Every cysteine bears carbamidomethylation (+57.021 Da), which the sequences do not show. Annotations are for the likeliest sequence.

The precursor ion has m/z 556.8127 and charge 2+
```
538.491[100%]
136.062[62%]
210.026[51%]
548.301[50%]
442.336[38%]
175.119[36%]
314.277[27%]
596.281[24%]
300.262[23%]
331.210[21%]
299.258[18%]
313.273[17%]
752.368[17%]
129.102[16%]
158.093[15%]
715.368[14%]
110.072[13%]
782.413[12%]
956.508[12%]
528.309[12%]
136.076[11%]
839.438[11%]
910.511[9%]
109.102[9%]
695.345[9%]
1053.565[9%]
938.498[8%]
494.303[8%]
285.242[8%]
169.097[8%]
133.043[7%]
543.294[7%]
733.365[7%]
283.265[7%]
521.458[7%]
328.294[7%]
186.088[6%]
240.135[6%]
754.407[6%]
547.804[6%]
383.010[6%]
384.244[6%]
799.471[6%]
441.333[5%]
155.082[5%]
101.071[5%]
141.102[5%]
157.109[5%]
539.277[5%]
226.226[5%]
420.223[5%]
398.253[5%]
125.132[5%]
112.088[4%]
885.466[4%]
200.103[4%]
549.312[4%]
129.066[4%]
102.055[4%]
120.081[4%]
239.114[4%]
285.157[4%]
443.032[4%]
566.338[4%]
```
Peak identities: 102.055 [E immonium], 112.088 [R-17 immonium], 157.109 [y1-18], 158.093 [y1-17], 175.119 [y1], 331.210 [y3], 398.253 [b4], 420.223 [b9^2], 547.804 [prec-18^2], 548.301 [prec-17^2], 549.312 [b6-17], 566.338 [b6], 715.368 [y7], 782.413 [b8], 839.438 [b9], 885.466 [y9], 910.511 [a10], 938.498 [b10], 956.508 [y10]
Hits:
- RAGLPASEGVR: 99%
Monoisotopic mass: 1111.6098 Da
Error: +0.9 ppm
Share of listed intensity explained: 27%
Cleavages seen: 7 of 10
Precursor neutral mass: 1111.611 Da
Order not shown by the fragments: G3-L4, P5-A6, S7-E8

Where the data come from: Species in the dataset: Homo sapiens and Burkholderia thailandensis. Click reaction with biotin-alkyne and streptavidin enrichment; short SDS-PAGE lane cut into 10 bands, in-gel trypsin digestion; nanoLC C18 coupled to Q Exactive, data-dependent top-15, label-free spectral counting. Experimental condition: extract: total lysate (input); fraction: gel band 9. The sample was digested using trypsin. The mass spectrometer was Q Exactive.